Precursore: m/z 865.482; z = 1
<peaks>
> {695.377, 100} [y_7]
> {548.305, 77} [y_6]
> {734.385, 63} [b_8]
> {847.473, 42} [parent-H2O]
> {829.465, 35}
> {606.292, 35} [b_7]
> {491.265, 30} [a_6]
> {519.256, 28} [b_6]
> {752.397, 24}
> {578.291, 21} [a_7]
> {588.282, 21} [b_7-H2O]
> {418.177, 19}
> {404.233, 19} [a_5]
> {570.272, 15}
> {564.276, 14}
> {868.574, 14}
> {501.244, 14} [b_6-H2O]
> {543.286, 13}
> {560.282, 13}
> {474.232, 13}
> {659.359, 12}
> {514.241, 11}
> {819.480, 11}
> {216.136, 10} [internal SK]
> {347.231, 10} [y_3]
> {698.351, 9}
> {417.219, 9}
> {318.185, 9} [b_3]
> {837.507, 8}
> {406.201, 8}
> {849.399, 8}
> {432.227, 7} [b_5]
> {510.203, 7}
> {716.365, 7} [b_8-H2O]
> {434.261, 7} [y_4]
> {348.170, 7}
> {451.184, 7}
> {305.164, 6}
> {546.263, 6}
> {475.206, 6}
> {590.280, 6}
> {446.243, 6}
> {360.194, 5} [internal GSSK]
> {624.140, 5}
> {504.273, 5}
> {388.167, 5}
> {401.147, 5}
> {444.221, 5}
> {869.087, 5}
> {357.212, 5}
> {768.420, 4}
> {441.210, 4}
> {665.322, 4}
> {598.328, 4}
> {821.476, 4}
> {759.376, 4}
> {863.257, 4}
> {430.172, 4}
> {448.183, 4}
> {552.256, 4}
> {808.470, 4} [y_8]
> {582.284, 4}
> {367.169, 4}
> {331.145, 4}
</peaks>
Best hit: GLFGGSSKI - high, 99%
Mods: none
Molecular formula: C39H64N10O12
Calculated mass: 864.4705 Da
Bond coverage: 7 of 8
Organism: Homo sapiens
Precursor neutral mass: 864.475 Da
Residues whose order the peaks leave open: none

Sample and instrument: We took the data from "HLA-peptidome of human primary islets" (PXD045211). Sample from Homo sapiens. Recorded for this sample: material: pancreatic islets; clinical group: non-diabetic donor; treatment: none (untreated); extract: HLA class I-bound peptides (W6/32 immunoprecipitation). The peptides went into the measurement without being digested by a protease. These spectra were measured on timsTOF SCP.